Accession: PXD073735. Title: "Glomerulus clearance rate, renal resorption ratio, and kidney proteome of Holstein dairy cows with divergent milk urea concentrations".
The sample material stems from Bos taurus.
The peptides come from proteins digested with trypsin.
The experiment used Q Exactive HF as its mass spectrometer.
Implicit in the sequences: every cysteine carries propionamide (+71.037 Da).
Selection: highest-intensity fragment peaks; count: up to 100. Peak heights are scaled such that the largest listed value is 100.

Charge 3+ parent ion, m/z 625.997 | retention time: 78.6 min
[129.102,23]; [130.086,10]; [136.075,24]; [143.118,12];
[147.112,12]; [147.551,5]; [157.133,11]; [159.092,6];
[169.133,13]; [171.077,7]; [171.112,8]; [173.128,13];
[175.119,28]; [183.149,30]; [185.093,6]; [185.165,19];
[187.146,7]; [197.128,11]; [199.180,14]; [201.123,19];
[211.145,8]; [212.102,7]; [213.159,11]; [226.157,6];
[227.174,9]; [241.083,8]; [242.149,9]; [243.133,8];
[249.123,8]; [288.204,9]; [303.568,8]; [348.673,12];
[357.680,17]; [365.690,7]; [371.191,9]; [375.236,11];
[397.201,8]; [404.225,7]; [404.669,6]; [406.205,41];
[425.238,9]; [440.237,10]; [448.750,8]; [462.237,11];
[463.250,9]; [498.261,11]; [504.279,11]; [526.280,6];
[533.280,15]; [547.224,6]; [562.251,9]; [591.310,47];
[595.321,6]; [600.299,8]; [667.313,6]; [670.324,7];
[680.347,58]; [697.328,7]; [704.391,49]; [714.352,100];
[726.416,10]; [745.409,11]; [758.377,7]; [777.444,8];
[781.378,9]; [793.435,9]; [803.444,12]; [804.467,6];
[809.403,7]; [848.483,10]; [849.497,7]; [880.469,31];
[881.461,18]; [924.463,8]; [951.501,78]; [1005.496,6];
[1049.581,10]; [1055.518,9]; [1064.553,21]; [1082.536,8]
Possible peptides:
- VLDSM(+15.99)PVLDSVLSESLR (high)
Elemental formula: C80H138N20O29S | Theoretical neutral mass: 1874.9659 Da | Matched intensity: 18% | Backbone bonds with an ion: 9 of 16 | Source protein: Prostacyclin synthase (PTGIS, Q29626) | Organism: Bos taurus | Neutral mass: 1874.969 Da
Labelled peaks:
175.119  y(1)
288.204  y(2)
375.236  y(3)
504.279  y(4)
591.310  y(5)
704.391  y(6)
213.159  b(2)
562.251  b(5)
758.377  b(7)
1055.518  b(10)-H2O
185.165  a(2)